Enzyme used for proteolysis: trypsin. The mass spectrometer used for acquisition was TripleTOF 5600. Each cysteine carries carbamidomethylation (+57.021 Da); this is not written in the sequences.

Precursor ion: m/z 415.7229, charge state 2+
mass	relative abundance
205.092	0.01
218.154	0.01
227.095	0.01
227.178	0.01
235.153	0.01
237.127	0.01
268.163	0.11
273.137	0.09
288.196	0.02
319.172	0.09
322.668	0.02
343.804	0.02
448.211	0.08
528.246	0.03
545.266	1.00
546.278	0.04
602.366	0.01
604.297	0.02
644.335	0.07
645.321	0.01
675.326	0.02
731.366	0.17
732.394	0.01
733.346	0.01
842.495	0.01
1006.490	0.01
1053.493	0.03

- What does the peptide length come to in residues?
  Its length is 8 residues.

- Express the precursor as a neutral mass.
  With 1.00728 as the proton mass, (m/z − 1.00728) × 2 = 829.431 Da.

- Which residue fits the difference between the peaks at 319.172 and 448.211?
  They sit 129.039 apart, and that matches glutamate (E) (residue mass 129.043).

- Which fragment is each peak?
  319.172 -> y3 +SGR, 448.211 -> y4 +E, 545.266 -> y5 +P, 273.137 -> y5++, 644.335 -> y6 +V, 322.668 -> y6++, 731.366 -> y7 +S, 528.246 -> y5-NH3, 268.163 -> b3-H2O

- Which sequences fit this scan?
  VSVPESGR 99%

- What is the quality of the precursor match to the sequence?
  Since the calculated m/z is 415.7220, the error works out to +2.2 ppm.

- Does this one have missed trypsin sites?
  No missed sites.